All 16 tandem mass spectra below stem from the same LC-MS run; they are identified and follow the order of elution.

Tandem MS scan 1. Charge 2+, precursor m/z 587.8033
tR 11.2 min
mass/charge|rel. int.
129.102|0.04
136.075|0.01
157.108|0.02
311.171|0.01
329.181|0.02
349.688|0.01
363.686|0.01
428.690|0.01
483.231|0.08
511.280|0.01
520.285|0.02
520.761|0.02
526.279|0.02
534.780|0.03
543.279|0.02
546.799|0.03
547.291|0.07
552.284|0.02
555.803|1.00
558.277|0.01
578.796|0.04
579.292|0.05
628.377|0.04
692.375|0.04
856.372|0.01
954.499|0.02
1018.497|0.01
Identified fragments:
mz,ion
692.375,y6
1018.497,y9
483.231,b4
363.686,b6²⁺
543.279,b9²⁺
628.377,y6-CH4SO
954.499,y9-CH4SO
856.372,b7-NH3
428.690,b7-NH3²⁺
555.803,precursor-CH4SO²⁺
578.796,precursor-H2O²⁺
579.292,precursor-NH3²⁺
Match: RPNDSRM[+15.9949]LVA
Conf.: fairly confident, 90%

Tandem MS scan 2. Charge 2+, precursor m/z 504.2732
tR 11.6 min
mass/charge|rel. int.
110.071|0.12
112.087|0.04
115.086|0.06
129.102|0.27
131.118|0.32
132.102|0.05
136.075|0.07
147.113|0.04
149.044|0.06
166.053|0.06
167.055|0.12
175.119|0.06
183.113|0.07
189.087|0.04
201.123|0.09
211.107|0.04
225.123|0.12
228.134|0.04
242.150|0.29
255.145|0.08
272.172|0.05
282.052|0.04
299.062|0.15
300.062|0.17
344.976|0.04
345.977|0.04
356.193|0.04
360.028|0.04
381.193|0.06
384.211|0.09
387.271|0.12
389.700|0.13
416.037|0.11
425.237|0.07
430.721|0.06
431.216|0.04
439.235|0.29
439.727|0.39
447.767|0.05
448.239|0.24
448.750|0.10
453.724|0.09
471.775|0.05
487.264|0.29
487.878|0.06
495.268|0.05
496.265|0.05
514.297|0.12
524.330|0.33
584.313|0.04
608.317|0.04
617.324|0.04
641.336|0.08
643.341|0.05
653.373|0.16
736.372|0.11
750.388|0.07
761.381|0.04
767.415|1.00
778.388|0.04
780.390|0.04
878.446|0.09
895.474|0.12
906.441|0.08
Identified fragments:
mz,ion
175.119,y1
272.172,y2
487.264,y4
584.313,y5
641.336,y6
448.750,y8²⁺
211.107,b2
608.317,b6
736.372,b7
255.145,y2-NH3
183.113,a2
495.268,precursor-H2O²⁺
112.087,imm R-NH3
Match: [-17.0265]-QVRGPSQPR
Conf.: fairly confident, 90%

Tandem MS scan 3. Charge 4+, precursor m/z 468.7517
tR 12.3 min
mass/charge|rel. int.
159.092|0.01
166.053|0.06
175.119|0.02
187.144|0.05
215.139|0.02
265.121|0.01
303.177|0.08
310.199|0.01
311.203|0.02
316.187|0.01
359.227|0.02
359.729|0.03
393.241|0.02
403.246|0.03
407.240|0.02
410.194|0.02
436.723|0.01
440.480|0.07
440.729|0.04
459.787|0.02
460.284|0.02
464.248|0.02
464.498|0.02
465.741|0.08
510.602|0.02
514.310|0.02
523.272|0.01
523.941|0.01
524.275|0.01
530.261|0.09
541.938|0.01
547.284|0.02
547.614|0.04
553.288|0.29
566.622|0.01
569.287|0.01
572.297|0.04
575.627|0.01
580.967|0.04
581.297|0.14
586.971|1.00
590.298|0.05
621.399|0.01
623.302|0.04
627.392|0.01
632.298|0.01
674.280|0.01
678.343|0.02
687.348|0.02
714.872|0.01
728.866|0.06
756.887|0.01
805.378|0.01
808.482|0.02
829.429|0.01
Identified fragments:
mz,ion
175.119,y1
303.177,y2
632.298,y5
465.741,y8²⁺
530.261,y9²⁺
623.302,y10²⁺
687.348,y11²⁺
510.602,y12³⁺
829.429,y13²⁺
553.288,y13³⁺
586.971,y14³⁺
440.480,y14⁴⁺
215.139,b2
627.392,b5
407.240,b6²⁺
523.941,b13³⁺
566.622,b14³⁺
678.343,y11-H2O²⁺
756.887,y12-NH3²⁺
187.144,a2
464.248,precursor-H2O⁴⁺
464.498,precursor-NH3⁴⁺
514.310,internal TQRK
159.092,imm W
440.729,y14⁴⁺+i
524.275,b13³⁺+i
Match: ITQRKWEAAREAEQR
Conf.: confident, 99%

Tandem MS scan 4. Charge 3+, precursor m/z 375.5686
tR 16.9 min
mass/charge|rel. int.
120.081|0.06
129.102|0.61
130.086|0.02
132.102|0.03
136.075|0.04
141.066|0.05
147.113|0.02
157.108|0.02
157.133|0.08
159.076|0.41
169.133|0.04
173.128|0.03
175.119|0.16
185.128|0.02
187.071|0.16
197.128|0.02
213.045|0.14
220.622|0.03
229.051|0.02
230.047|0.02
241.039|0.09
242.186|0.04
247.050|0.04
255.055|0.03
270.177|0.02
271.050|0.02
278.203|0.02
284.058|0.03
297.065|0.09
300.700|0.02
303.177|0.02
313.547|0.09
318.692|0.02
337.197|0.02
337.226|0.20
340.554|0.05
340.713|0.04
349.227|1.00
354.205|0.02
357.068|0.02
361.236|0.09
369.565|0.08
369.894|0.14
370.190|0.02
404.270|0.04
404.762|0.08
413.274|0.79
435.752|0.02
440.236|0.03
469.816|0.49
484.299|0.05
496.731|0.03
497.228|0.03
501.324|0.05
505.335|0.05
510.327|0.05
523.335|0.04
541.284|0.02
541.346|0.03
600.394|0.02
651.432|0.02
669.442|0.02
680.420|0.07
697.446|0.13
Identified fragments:
mz,ion
175.119,y1
501.324,y4
600.394,y5
300.700,y5²⁺
697.446,y6
349.227,y6²⁺
413.274,y7²⁺
469.816,y8²⁺
313.547,y8³⁺
505.335,y9²⁺
337.226,y9³⁺
187.071,b2
157.108,y1-H2O
484.299,y4-NH3
680.420,y6-NH3
340.713,y6-NH3²⁺
404.762,y7-NH3²⁺
159.076,a2
369.565,precursor-H2O³⁺
369.894,precursor-NH3³⁺
157.133,internal AI-CO
169.133,internal PV-CO
185.128,internal AI
197.128,internal PV
242.186,internal IK
523.335,internal PVGIR
Match: DAIKPVGIRR
Conf.: confident, 99%

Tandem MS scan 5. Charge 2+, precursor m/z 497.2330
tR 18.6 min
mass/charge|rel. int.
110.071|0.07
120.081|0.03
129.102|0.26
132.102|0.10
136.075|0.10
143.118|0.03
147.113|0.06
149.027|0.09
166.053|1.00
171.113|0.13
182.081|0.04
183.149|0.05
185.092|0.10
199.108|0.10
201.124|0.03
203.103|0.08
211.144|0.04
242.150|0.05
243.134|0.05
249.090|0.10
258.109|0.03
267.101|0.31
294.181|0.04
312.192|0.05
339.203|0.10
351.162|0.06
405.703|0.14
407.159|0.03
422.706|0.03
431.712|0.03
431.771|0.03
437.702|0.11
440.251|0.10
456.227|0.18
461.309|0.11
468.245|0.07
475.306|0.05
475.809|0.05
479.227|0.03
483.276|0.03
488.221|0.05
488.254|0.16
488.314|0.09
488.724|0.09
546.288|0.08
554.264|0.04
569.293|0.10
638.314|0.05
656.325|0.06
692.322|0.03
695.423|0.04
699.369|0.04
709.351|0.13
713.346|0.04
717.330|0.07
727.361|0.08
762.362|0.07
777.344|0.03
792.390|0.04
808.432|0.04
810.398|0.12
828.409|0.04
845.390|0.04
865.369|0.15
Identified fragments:
mz,ion
166.053,y1
267.101,y2
199.108,b2
312.192,b3
440.251,b4
569.293,b5
656.325,b6
727.361,b7
828.409,b8
203.103,y2-CH4SO
249.090,y2-H2O
407.159,y4-H2O
777.344,y7-H2O
294.181,b3-H2O
638.314,b6-H2O
709.351,b7-H2O
810.398,b8-H2O
171.113,a2
699.369,a7
488.221,precursor-H2O²⁺
183.149,internal PL-CO
211.144,internal PL
242.150,internal LQ
258.109,internal QE
339.203,internal PLQ
468.245,internal PLQE
Match: TPLQESATM[+15.9949]
Conf.: confident, 99%

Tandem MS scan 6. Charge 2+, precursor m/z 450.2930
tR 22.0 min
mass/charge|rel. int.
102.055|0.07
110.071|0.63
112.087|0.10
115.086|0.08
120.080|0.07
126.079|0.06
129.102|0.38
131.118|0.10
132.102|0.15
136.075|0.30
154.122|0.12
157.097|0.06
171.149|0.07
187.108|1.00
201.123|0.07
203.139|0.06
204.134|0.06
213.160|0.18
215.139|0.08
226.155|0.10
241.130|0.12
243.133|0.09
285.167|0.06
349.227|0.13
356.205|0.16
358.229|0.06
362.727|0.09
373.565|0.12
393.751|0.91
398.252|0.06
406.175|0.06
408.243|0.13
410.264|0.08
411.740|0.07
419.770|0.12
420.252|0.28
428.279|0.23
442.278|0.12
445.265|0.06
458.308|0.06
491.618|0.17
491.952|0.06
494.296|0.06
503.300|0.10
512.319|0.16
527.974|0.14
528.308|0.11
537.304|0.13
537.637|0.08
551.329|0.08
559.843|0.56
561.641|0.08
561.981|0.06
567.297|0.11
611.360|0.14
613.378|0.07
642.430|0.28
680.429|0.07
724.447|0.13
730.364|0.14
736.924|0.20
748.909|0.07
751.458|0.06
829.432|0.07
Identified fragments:
mz,ion
132.102,y1
203.139,y2
458.308,y4
642.430,y6
442.278,b4
349.227,b6²⁺
241.130,b2-NH3
751.458,b7-NH3
112.087,imm R-NH3
Match: TRAIVRAL
Conf.: fairly confident, 85%

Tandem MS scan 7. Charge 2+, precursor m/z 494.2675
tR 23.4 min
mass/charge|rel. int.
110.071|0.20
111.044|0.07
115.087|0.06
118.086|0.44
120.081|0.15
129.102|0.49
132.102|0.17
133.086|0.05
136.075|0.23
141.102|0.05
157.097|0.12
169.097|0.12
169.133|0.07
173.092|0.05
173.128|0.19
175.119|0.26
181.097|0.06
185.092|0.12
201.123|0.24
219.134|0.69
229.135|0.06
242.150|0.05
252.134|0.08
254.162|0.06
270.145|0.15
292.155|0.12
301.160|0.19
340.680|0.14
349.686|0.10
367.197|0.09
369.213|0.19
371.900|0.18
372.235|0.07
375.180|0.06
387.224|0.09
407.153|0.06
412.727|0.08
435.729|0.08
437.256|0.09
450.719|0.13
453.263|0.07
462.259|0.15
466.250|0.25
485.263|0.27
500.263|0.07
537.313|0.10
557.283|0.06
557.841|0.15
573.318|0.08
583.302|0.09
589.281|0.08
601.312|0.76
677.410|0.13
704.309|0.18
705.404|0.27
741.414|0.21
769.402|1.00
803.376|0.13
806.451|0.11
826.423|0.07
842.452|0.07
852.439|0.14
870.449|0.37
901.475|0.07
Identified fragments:
mz,ion
118.086,y1
219.134,y2
387.224,y4
254.162,b2
500.263,b4
601.312,b5
301.160,b5²⁺
349.686,b6²⁺
769.402,b7
870.449,b8
435.729,b8²⁺
201.123,y2-H2O
369.213,y4-H2O
537.313,b5-CH4SO
583.302,b5-H2O
292.155,b5-H2O²⁺
340.680,b6-H2O²⁺
705.404,b7-CH4SO
806.451,b8-CH4SO
852.439,b8-H2O
573.318,a5
842.452,a8
485.263,precursor-H2O²⁺
141.102,internal PA-CO
169.097,internal PA
173.092,internal AT
252.134,internal TPA-H2O
270.145,internal TPA
Match: RPM[+15.9949]VTPATV
Conf.: confident, 99%

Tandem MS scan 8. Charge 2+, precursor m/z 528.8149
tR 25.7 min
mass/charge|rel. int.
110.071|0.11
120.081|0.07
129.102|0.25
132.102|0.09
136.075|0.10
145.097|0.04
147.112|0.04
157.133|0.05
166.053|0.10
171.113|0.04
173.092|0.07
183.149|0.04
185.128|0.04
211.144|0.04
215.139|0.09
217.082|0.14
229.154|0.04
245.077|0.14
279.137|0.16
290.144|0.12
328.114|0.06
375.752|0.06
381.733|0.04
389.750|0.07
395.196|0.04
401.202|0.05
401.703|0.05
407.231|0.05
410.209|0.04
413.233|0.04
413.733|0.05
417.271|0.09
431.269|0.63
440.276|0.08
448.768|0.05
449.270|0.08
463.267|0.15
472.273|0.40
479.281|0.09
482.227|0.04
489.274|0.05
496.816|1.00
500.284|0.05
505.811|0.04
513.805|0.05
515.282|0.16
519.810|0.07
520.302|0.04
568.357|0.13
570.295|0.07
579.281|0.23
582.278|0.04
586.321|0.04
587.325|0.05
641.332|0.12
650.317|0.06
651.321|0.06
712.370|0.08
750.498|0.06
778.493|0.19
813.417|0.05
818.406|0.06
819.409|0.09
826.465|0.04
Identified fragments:
mz,ion
132.102,y1
279.137,y2
489.274,y4
479.281,y8²⁺
568.357,b5
778.493,b7
389.750,b7²⁺
463.267,b8²⁺
215.139,y2-CH4SO
750.498,a7
496.816,precursor-CH4SO²⁺
519.810,precursor-H2O²⁺
520.302,precursor-NH3²⁺
Match: VPRSKPLM[+15.9949]L
Conf.: confident, 98%

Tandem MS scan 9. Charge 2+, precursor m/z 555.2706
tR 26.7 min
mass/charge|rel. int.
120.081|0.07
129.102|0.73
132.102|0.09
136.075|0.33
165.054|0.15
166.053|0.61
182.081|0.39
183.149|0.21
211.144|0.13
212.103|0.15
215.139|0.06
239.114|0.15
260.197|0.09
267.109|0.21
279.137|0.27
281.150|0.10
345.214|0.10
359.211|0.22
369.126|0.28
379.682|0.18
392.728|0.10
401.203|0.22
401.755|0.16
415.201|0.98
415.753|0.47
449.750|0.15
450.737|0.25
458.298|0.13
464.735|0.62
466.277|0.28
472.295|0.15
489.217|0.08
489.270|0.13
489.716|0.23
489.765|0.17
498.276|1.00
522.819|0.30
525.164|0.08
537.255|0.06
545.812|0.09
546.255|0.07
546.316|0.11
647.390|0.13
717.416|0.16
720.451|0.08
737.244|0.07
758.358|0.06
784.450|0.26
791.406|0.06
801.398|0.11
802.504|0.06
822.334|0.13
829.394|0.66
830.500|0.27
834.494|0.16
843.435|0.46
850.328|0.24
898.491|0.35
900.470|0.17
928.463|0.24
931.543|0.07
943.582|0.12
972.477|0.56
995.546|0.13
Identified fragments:
mz,ion
182.081,y1
281.150,y2
843.435,y7
972.477,y8
267.109,b2
758.358,b6
379.682,b6²⁺
829.394,b7
415.201,b7²⁺
928.463,b8
464.735,b8²⁺
239.114,a2
801.398,a7
900.470,a8
120.081,imm F
136.075,imm Y
Match: HESRTFAVY
Conf.: confident, 99%

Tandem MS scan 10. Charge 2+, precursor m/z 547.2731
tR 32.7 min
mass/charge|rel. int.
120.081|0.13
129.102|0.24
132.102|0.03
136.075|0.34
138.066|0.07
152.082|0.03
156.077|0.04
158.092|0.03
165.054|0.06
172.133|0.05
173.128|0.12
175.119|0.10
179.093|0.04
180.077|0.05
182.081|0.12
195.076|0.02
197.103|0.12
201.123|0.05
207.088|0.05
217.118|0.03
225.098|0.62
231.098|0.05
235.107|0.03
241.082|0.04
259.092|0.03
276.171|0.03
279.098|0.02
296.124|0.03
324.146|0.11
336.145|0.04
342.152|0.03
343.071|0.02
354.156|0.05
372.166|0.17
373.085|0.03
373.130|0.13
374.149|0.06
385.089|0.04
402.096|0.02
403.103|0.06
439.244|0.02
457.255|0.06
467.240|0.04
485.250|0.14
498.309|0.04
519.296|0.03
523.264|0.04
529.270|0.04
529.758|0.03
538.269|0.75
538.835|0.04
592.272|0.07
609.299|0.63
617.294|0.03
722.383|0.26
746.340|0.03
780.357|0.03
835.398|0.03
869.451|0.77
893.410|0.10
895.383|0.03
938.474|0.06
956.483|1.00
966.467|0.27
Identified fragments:
mz,ion
175.119,y1
609.299,y5
722.383,y6
869.451,y7
956.483,y8
225.098,b2
372.166,b3
485.250,b4
158.092,y1-NH3
592.272,y5-NH3
938.474,y8-H2O
207.088,b2-H2O
354.156,b3-H2O
467.240,b4-H2O
197.103,a2
457.255,a4
538.269,precursor-H2O²⁺
235.107,internal SF
120.081,imm F
136.075,imm Y
Match: HSFLPSSYR
Conf.: confident, 99%

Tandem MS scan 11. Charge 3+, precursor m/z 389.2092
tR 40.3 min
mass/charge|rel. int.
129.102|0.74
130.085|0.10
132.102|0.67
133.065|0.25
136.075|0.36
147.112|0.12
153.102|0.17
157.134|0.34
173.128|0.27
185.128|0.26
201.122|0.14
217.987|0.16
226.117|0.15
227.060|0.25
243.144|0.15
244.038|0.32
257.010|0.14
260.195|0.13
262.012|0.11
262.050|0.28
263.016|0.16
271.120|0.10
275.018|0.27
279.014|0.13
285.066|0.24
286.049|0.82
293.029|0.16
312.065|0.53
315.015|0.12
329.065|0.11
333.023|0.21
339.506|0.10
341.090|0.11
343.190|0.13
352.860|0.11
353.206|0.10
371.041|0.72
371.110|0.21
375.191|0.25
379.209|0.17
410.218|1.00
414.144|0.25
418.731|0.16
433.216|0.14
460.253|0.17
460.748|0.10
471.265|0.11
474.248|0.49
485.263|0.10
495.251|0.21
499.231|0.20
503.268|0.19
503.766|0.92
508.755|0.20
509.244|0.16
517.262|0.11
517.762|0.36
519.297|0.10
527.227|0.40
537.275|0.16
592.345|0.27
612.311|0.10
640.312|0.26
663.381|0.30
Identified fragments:
mz,ion
132.102,y1
201.122,b3²⁺
410.218,b6²⁺
474.248,b7²⁺
517.762,b8²⁺
271.120,b2-NH3
508.755,b8-H2O²⁺
509.244,b8-NH3²⁺
Match: MRIFRDQSL
Conf.: fairly confident, 95%

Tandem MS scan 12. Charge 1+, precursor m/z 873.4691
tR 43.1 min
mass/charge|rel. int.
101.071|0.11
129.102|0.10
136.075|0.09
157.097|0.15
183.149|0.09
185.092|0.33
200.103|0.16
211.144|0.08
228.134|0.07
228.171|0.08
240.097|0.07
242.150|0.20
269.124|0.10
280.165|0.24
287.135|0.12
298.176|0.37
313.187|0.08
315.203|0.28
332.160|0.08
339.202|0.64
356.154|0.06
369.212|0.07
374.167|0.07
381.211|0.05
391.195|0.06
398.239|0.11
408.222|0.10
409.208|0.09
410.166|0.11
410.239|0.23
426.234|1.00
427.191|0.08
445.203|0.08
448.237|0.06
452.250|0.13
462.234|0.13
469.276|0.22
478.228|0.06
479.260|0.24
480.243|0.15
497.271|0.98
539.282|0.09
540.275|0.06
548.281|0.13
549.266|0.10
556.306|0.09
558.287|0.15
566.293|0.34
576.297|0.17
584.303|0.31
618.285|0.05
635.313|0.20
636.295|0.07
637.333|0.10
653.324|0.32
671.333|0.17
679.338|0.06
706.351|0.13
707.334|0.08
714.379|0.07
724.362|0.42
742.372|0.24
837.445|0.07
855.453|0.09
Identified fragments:
mz,ion
448.237,y5
576.297,y6
185.092,b2
298.176,b3
426.234,b4
497.271,b5
584.303,b6
671.333,b7
742.372,b8
558.287,y6-H2O
408.222,b4-H2O
409.208,b4-NH3
479.260,b5-H2O
480.243,b5-NH3
566.293,b6-H2O
653.324,b7-H2O
724.362,b8-H2O
157.097,a2
398.239,a4
469.276,a5
556.306,a6
714.379,a8
855.453,precursor-H2O
183.149,internal PL-CO
200.103,internal QA
211.144,internal PL
242.150,internal LQ
269.124,internal QAS-H2O
287.135,internal QAS
313.187,internal LQA
339.202,internal PLQ
374.167,internal QASS
410.239,internal PLQA
101.071,imm Q
Match: SPLQASSAL
Conf.: confident, 99%

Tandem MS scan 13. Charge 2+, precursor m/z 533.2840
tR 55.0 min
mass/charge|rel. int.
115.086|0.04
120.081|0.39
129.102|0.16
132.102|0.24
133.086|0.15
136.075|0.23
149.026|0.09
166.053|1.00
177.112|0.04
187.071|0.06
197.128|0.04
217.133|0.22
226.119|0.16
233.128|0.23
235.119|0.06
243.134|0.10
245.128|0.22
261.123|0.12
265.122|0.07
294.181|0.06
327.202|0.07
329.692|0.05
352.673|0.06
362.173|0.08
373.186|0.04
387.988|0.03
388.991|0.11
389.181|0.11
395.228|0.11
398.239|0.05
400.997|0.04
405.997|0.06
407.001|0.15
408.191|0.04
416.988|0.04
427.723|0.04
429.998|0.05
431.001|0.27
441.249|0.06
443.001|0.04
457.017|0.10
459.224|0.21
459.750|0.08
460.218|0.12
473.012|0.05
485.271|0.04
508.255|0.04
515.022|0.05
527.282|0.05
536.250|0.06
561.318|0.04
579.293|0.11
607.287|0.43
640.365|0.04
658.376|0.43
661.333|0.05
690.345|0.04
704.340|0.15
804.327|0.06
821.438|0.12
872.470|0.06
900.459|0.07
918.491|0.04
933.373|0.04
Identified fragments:
mz,ion
132.102,y1
561.318,y5
658.376,y6
329.692,y6²⁺
821.438,y7
918.491,y8
459.750,y8²⁺
245.128,b2
408.191,b3
243.134,y2-H2O
640.365,y6-H2O
459.224,b8-NH3²⁺
217.133,a2
327.202,internal PTK
362.173,internal YPT
398.239,internal PTKA
527.282,internal PTKAE
120.081,imm F
136.075,imm Y
Match: FPYPTKAEL
Conf.: confident, 99%

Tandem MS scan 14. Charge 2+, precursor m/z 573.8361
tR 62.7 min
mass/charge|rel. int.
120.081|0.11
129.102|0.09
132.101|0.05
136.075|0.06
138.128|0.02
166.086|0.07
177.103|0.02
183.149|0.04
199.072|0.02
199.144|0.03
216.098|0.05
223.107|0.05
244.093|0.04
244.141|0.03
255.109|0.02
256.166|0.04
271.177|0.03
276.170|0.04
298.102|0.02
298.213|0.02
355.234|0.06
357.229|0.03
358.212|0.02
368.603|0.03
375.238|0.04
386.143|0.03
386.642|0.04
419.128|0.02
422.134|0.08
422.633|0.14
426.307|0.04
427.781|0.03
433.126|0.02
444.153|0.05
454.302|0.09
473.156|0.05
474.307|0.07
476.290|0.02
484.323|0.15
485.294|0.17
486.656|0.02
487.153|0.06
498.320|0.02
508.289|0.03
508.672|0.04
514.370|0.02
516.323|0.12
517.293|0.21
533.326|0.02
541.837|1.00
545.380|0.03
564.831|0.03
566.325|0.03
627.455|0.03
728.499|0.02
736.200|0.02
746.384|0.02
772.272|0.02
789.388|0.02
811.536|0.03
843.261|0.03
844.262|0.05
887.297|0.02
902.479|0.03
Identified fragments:
mz,ion
132.101,y1
514.370,y4
627.455,y5
728.499,y6
516.323,y8²⁺
746.384,b6
508.289,b8²⁺
271.177,y2-NH3
811.536,y7-CH4SO
484.323,y8-CH4SO²⁺
255.109,b2-NH3
244.141,a2
541.837,precursor-CH4SO²⁺
564.831,precursor-H2O²⁺
Match: DRM[+15.9949]TLLLRL
Conf.: fairly confident, 90%

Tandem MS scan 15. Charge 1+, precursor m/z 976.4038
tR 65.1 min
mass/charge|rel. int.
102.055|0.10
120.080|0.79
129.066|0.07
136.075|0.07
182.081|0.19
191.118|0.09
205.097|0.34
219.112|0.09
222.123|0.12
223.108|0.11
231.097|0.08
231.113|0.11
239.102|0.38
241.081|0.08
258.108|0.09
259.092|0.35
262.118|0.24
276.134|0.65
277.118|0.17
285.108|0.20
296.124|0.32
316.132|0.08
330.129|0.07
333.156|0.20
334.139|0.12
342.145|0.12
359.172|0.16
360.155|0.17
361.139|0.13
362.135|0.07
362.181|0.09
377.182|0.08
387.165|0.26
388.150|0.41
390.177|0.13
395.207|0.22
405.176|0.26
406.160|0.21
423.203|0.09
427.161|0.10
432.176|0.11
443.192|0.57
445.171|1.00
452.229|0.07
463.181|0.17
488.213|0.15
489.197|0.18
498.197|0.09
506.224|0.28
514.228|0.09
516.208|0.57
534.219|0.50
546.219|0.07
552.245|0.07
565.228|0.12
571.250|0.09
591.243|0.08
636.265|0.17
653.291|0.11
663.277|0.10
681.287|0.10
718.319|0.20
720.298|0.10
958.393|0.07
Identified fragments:
mz,ion
182.081,y1
239.102,y2
296.124,y3
443.192,y4
514.228,y5
571.250,y6
718.319,y7
259.092,b2
406.160,b3
463.181,b4
534.219,b5
681.287,b6
445.171,b4-H2O
516.208,b5-H2O
663.277,b6-H2O
720.298,b7-H2O
102.055,a1
231.097,a2
506.224,a5
653.291,a6
958.393,precursor-H2O
129.066,internal GA
191.118,internal AF-CO
205.097,internal FG
219.112,internal AF
262.118,internal FGG
276.134,internal FGA
277.118,internal EF
333.156,internal GAFG
334.139,internal EFG
405.176,internal EFGA
423.203,internal FGAF
120.080,imm F
136.075,imm Y
Match: EEFGAFGGY
Conf.: confident, 99%

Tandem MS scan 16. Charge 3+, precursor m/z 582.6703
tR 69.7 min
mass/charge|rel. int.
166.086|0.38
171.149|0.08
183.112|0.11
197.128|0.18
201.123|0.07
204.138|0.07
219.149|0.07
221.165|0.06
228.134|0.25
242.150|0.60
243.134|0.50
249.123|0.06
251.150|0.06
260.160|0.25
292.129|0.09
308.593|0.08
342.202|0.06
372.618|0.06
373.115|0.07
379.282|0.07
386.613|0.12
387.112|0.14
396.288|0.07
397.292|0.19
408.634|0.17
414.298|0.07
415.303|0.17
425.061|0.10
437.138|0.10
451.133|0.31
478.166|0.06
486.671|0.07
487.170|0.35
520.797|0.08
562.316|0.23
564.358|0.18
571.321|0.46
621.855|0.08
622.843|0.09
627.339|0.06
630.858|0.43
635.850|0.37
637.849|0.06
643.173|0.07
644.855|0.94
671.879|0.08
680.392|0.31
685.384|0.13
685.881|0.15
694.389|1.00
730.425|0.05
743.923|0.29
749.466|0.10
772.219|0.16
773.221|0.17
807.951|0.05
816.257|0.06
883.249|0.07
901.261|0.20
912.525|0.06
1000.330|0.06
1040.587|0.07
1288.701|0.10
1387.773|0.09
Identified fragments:
mz,ion
260.160,y2
749.466,b6
912.525,b7
1040.587,b8
520.797,b8²⁺
571.321,b9²⁺
1288.701,b10
644.855,b10²⁺
1387.773,b11
694.389,b11²⁺
743.923,b12²⁺
807.951,b13²⁺
242.150,y2-H2O
243.134,y2-NH3
342.202,y3-NH3
671.879,y11-H2O²⁺
562.316,b9-H2O²⁺
635.850,b10-H2O²⁺
685.384,b11-H2O²⁺
685.881,b11-NH3²⁺
228.134,internal VQ
249.123,internal TF
251.150,internal IH
292.129,internal YQ
Match: KKEIHLYQTFVVQL
Conf.: confident, 99%

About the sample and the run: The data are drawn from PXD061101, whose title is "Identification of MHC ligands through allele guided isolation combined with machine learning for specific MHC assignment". organism=Homo sapiens. The sample: strain: LP-1; material: cell line MHC class I immunopeptides; extract: 50% acetonitrile C18 elution. Sample preparation did not include digestion with a protease. Instrument = Q Exactive; fragmentation = HCD.